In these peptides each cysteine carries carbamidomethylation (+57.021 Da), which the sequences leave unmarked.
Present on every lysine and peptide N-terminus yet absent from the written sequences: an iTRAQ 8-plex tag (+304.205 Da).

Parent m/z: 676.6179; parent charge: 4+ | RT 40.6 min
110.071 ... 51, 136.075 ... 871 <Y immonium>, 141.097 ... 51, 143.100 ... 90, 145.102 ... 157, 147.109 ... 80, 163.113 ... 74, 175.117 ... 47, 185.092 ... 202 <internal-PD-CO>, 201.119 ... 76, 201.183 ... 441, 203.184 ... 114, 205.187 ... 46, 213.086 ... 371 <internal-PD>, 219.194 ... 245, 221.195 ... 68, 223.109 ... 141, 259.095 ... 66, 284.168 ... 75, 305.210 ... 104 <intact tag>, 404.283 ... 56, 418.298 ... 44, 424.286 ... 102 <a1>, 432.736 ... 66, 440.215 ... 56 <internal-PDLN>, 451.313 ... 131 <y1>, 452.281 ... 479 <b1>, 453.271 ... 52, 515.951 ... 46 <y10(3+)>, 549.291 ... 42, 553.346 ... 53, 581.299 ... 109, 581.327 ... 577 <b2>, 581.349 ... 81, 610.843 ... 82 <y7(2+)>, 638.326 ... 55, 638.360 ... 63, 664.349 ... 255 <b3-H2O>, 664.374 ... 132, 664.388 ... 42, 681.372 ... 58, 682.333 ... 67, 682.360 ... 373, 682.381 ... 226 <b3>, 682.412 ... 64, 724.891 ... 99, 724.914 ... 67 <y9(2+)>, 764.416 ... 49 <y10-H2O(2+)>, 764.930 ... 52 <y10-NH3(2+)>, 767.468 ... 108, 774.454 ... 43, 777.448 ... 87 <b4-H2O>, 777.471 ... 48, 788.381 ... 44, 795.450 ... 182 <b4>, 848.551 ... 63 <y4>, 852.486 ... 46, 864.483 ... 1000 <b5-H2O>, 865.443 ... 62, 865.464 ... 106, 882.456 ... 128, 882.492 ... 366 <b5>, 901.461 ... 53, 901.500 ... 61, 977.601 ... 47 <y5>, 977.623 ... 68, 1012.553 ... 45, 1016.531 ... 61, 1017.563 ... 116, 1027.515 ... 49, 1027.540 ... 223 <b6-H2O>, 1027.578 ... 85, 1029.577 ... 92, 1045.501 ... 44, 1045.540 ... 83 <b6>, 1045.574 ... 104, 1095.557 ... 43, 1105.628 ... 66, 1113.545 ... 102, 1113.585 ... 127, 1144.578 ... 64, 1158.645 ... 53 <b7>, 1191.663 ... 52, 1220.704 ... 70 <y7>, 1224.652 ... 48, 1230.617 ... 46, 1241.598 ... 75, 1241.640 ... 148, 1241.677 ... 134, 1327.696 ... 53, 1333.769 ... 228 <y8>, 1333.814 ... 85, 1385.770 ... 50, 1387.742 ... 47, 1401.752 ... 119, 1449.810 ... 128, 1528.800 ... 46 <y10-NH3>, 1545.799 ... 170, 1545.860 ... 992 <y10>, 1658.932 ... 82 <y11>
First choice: FETLSYLPDLNEEQLRK, 99%
Monoisotopic mass: 2702.4741 Da
Matched intensity: 54%
Cleavages seen: 13 of 16
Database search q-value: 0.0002
Protein's organism: Arachis hypogaea
Observed mass: 2702.442 Da
Order taken from the database: N11-E12, Q14-R16

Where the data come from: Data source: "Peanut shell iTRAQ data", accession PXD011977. Species of origin: Arachis hypogaea. Sample details: run type: fraction series; material: shell; extract: high-pH reversed-phase peptide fraction; itraq channels: mixed treatment conditions. Proteins were proteolysed with trypsin. The instrument was TripleTOF 5600.